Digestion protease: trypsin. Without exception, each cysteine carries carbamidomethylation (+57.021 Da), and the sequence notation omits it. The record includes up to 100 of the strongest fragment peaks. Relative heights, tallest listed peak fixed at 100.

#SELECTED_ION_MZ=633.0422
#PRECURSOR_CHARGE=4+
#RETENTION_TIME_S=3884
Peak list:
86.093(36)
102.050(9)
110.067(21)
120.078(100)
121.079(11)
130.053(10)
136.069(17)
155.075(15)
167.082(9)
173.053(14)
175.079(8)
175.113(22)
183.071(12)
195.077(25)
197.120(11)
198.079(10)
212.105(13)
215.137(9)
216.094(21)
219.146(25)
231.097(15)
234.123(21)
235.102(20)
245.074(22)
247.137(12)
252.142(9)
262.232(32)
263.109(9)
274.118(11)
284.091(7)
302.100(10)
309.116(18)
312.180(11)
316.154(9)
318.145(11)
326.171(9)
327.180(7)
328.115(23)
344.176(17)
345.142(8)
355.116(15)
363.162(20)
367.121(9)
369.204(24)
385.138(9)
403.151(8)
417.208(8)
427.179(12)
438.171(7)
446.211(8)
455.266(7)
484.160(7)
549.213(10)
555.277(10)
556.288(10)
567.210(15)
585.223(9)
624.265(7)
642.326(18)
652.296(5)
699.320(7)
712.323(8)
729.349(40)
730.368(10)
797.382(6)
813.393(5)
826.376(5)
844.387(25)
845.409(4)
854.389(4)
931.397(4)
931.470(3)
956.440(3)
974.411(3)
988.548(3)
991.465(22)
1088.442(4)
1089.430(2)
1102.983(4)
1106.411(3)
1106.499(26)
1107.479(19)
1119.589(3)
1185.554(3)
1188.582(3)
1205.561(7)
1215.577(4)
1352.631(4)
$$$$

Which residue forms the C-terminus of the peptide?
Arginine [R].

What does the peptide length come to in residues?
Peptide length = 22 residues.

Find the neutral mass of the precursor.
The value is 2528.140 Da, the product of (m/z − 1.00728) and 4.

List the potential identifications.
EAGDETIVFTNFVDFDSSWGHR [0.99]

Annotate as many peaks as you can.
{"imm(F)": 120.078, "imm(F) iso1": 121.079, "y1+": 175.113, "b2-H2O+": 183.071, "internal GDE-H2O": 284.091, "internal GDE": 302.100, "y2+": 312.180, "b4-H2O+": 355.116, "y3+": 369.204, "internal GDET": 403.151, "b5-H2O+": 484.160, "y4+": 555.277, "b6-H2O+": 585.223, "y5+": 642.326, "y6-NH3+": 712.323, "y6+": 729.349, "b8-H2O+": 797.382, "y7-H2O+": 826.376, "y7+": 844.387, "y8-NH3+": 974.411, "y8+": 991.465, "y9-H2O+": 1088.442, "y9-NH3+": 1089.430, "y9+": 1106.499, "y10+": 1205.561, "y11+": 1352.631}

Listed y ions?
y1, y2, y3, y4, y5, y6, y7, y8, y9, y10 and y11.

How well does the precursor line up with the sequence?
The theoretical value, m/z 633.0384, yields a relative error of +6.0 ppm.